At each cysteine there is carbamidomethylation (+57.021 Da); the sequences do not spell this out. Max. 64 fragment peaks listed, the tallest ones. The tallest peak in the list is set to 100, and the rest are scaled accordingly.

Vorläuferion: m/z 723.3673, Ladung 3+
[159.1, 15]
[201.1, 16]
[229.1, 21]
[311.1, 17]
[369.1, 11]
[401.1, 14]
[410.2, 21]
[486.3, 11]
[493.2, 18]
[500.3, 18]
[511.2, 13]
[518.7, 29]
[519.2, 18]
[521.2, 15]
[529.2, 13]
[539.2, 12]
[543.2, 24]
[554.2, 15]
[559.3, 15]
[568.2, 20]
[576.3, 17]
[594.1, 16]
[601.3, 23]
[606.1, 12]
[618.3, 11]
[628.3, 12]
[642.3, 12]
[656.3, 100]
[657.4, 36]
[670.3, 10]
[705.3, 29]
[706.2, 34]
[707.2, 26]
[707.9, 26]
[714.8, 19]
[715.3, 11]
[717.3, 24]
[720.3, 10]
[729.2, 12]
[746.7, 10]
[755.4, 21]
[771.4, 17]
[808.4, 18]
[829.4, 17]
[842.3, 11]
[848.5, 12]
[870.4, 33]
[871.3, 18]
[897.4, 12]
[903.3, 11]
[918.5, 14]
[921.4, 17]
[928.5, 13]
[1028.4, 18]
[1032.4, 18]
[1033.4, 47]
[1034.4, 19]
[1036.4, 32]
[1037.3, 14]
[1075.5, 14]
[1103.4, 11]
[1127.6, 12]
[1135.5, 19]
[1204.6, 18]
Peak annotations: 559.3 (y5) | 656.3 (y6 +P) | 755.4 (y7 +V) | 870.4 (y8 +D) | 1033.4 (y9 +Y) | 808.4 (b8) | 1036.4 (b10 +LD) | 518.7 (b10 2+) | 1135.5 (b11 +V) | 568.2 (b11 2+) | 897.4 (b17 2+) | 921.4 (b9 or y16 2+) | 717.3 (parent-H2O 3+) | 657.4 (y6 iso1) | 871.3 (y8 iso1) | 1034.4 (y9 iso1) | 1037.3 (b10 iso1)
Candidate sequences:
* GPN(deam)GRDPLLDVYDVPPSVEK, probability 75%

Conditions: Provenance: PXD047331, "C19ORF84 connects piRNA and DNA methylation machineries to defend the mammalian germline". Sample origin: Mus musculus. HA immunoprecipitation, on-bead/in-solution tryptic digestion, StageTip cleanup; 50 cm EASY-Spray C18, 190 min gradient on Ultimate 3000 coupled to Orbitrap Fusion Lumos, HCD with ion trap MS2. The protein sample was treated with trypsin for digestion. The instrument was Orbitrap Fusion Lumos, and the fragmentation method was HCD. Low-resolution MS/MS; allow 0.5 m/z on fragment masses.